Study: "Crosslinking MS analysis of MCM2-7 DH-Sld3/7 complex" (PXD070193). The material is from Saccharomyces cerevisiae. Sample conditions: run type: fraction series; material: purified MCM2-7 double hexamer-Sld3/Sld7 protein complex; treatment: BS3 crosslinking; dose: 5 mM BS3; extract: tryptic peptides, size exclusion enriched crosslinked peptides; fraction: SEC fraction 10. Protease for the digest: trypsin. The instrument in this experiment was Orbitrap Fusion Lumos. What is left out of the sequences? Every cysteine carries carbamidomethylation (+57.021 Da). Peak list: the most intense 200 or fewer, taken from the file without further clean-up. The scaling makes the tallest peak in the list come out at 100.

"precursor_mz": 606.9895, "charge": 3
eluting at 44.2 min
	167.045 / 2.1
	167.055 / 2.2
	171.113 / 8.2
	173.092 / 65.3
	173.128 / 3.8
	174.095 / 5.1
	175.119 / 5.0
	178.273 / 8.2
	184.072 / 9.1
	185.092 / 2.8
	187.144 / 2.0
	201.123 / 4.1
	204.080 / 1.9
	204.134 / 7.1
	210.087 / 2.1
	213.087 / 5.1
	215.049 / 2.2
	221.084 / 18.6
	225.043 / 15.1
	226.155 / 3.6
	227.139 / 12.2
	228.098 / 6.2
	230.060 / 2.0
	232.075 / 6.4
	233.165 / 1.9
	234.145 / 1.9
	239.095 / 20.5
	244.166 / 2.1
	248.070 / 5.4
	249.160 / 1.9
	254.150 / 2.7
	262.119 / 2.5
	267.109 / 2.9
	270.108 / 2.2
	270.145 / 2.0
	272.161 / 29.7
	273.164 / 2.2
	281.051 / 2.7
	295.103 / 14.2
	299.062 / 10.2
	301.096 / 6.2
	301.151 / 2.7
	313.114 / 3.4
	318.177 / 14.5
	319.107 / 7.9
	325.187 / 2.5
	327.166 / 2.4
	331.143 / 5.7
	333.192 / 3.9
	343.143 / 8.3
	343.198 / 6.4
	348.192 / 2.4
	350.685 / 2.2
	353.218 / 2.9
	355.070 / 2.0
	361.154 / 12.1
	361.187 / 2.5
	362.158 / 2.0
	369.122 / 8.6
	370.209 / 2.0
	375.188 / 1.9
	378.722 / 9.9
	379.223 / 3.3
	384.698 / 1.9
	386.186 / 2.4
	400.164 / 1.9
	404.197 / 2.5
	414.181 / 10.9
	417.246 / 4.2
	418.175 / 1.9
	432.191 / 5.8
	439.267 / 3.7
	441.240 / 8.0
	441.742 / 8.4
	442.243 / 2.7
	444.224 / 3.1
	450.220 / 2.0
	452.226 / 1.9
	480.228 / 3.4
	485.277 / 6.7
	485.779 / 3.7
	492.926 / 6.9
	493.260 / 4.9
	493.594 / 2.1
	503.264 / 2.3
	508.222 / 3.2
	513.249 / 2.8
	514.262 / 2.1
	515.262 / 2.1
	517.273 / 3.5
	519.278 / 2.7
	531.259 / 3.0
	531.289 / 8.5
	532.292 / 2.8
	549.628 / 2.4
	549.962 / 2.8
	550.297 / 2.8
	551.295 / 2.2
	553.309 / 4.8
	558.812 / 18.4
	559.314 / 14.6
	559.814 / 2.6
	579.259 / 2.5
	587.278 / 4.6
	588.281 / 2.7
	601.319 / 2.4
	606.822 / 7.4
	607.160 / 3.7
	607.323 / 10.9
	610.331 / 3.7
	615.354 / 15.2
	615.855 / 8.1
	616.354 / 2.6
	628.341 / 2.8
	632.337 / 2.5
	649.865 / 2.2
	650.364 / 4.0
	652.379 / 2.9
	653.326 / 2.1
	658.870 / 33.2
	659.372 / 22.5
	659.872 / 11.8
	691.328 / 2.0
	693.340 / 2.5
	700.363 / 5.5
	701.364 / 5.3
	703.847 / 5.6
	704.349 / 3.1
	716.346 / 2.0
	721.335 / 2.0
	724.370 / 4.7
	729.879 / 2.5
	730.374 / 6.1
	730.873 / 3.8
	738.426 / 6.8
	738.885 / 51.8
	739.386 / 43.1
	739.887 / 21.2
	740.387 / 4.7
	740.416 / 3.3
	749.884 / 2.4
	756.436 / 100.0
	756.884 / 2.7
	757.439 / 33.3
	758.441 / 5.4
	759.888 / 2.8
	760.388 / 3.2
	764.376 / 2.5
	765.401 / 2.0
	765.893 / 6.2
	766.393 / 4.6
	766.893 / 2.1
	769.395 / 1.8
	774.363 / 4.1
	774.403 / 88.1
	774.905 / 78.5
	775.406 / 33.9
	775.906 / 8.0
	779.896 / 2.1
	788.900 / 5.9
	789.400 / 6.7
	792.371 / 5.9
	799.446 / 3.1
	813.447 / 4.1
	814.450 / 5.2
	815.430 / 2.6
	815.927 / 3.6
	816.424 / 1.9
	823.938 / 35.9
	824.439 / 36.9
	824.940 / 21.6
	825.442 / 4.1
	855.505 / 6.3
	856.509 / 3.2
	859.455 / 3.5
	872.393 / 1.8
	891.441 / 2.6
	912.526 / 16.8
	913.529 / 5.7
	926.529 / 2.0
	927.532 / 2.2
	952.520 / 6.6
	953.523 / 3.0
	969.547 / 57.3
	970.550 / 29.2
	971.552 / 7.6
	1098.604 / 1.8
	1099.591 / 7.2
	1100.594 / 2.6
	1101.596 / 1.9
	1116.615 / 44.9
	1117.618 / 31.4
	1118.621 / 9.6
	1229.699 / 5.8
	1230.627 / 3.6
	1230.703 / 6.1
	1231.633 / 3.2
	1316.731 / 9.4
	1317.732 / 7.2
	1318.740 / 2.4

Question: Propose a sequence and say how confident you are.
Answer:
#1 TAVACSLFGGVPKNVNGK | 0.99

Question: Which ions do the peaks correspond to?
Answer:
- 204.134: y2
- 318.177: y3
- 417.246: y4
- 531.289: y5
- 756.436: y7
- 378.722: y7++
- 855.505: y8
- 912.526: y9
- 969.547: y10
- 485.277: y10++
- 1116.615: y11
- 558.812: y11++
- 1229.699: y12
- 615.354: y12++
- 1316.731: y13
- 658.870: y13++
- 738.885: y14++
- 774.403: y15++
- 823.938: y16++
- 549.628: y16+++
- 859.455: y17++
- 173.092: b2
- 272.161: b3
- 343.198: b4
- 301.151: y3-NH3
- 514.262: y5-NH3
- 370.209: y7-NH3++
- 952.520: y10-NH3
- 1099.591: y11-NH3
- 649.865: y13-H2O++
- 729.879: y14-H2O++
- 730.374: y14-NH3++
- 765.401: y15-H2O++
- 765.893: y15-NH3++
- 815.430: y16-NH3++
- 254.150: b3-H2O
- 325.187: b4-H2O
- 244.166: a3
- 601.319: p-NH3+++
- 171.113: internal AV
- 173.128: internal SL-CO
- 201.123: internal SL
- 204.080: internal AC-CO
- 226.155: internal PK
- 230.060: internal CS-H2O
- 232.075: internal AC
- 248.070: internal CS
- 262.119: internal FGG
- 301.096: internal ACS-H2O
- 319.107: internal ACS
- 331.143: internal VAC
- 343.143: internal CSL-H2O
- 348.192: internal SLF
- 361.154: internal CSL
- 361.187: internal FGGV
- 418.175: internal VACS
- 432.191: internal ACSL
- 439.267: internal VPKN
- 508.222: internal CSLF
- 553.309: internal PKNVN
- 610.331: internal PKNVNG
- 174.095: b2 M+1
- 273.164: b3 M+1
- 362.158: internal CSL M+1
- 379.223: y7++ M+1
- 485.779: y10++ M+1
- 532.292: y5 M+1
- 549.962: y16+++ M+1
- 550.297: y16+++ M+2
- 559.314: y11++ M+1
- 559.814: y11++ M+2
- 615.855: y12++ M+1
- 616.354: y12++ M+2
- 659.372: y13++ M+1
- 659.872: y13++ M+2
- 730.873: y14-NH3++ M+1
- 739.386: y14++ M+1
- 739.887: y14++ M+2
- 740.387: y14++ M+3
- 757.439: y7 M+1
- 758.441: y7 M+2
- 766.393: y15-NH3++ M+1
- 766.893: y15-NH3++ M+2
- 774.905: y15++ M+1
- 775.406: y15++ M+2
- 775.906: y15++ M+3
- 815.927: y16-NH3++ M+1
- 816.424: y16-NH3++ M+2
- 824.439: y16++ M+1
- 824.940: y16++ M+2
- 825.442: y16++ M+3
- 856.509: y8 M+1
- 913.529: y9 M+1
- 953.523: y10-NH3 M+1
- 970.550: y10 M+1
- 971.552: y10 M+2
- 1100.594: y11-NH3 M+1
- 1101.596: y11-NH3 M+2
- 1117.618: y11 M+1
- 1118.621: y11 M+2
- 1230.703: y12 M+1
- 1317.732: y13 M+1
- 1318.740: y13 M+2